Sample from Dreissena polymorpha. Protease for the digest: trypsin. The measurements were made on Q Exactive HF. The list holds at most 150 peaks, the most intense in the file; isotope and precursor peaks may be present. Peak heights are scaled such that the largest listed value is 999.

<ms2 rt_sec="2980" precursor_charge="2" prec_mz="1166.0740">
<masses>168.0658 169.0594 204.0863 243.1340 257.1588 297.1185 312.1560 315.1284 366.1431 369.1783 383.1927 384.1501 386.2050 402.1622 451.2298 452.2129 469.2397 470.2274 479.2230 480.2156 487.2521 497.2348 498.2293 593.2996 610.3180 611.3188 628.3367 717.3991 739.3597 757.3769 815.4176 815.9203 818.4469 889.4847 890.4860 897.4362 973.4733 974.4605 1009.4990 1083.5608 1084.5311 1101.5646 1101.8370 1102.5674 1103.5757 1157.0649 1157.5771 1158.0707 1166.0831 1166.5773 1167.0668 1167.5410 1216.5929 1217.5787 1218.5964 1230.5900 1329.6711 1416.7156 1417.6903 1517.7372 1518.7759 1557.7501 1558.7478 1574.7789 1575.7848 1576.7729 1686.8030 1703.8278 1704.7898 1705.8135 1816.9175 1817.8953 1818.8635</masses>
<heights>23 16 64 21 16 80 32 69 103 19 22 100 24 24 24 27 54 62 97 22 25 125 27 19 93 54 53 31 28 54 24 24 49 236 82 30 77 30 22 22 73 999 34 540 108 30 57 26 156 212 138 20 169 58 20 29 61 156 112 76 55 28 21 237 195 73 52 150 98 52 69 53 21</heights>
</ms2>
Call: EGQSLLEGTSIDPDATTRGQQK
Conf.: 99%
Close rivals: nothing close
Calculated mass: 2330.1350 Da; Mass error: -0.7 ppm; Matched intensity: 76%; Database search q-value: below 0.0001; Source protein: Uncharacterized protein (DPMN_130614, A0A9D4HBB2)
Peak annotations: b2-H2O 169.0594; int. LE 243.1340; y2-H2O 257.1588; b3-H2O 297.1185; b3 315.1284; b4-H2O 384.1501; y3-NH3 386.2050; b4 402.1622; b5-H2O 497.2348; b5-NH3 498.2293; b6-H2O 610.3180; b6-H2O 13C 611.3188; b6 628.3367; y6 717.3991; b7-H2O 739.3597; b7 757.3769; y7 818.4469; y8 889.4847; y8 13C 890.4860; b9-H2O 897.4362; y10-H2O 1083.5608; y10-NH3 1084.5311; y10 1101.5646; y10 13C 1102.5674; y10 13C2 1103.5757; p-H2O 2+ 1157.0649; p-NH3 2+ 1157.5771; p-NH3 2+ 13C 1158.0707; p 2+ 1166.0831; p 2+ 13C 1166.5773; y11 1216.5929; b12 1230.5900; y12 1329.6711; y13 1416.7156; y14 1517.7372; y15-NH3 1557.7501; y15-NH3 13C 1558.7478; y15 1574.7789; y15 13C 1575.7848; y16-NH3 1686.8030; y16 1703.8278; y17 1816.9175